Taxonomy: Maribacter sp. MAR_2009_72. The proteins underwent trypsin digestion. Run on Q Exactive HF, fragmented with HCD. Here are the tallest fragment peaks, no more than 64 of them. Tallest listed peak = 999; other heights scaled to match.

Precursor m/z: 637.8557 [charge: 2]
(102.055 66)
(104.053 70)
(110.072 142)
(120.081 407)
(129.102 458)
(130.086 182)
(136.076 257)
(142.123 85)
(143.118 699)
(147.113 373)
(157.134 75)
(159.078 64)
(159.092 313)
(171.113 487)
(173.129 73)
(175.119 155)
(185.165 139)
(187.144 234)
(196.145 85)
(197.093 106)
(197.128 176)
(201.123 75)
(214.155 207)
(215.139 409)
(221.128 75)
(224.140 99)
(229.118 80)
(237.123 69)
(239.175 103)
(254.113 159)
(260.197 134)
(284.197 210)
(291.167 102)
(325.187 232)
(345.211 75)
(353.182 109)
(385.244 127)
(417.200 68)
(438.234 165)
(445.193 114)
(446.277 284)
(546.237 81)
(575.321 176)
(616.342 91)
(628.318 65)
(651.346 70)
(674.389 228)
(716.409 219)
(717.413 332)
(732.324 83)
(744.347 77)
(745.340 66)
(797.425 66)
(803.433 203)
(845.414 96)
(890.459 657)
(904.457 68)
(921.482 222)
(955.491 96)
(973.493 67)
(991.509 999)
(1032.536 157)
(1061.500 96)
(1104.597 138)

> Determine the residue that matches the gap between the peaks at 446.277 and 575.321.
It works out to 129.044, which fits glutamate (E) (residue mass 129.043).

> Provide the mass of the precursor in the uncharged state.
Taking the proton mass 1.00728 off the m/z and then multiplying by 2 gives 1273.697 Da.

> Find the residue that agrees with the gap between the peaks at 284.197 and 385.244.
A gap of 101.047 fits threonine (T), residue mass 101.048.

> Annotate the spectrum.
147.113: y1 | 260.197: y2 | 446.277: y3 | 575.321: y4 | 674.389: y5 | 803.433: y6 | 890.459: y7 | 991.509: y8 | 1104.597: y9 | 171.113: b2 | 284.197: b3 | 385.244: b4 | 129.102: y1-H2O | 130.086: y1-NH3 | 973.493: y8-H2O | 143.118: a2 | 187.144: int. IT-CO | 197.128: int. IT-H2O | 201.123: int. EV-CO | 215.139: int. IT | 229.118: int. EV | 417.200: int. TSEV | 445.193: int. SEVE | 102.055: immonium E | 159.092: immonium W

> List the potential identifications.
GLITSEVEWIK (secure, 99%)

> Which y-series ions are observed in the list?
y1, y2, y3, y4, y5, y6, y7, y8 and y9.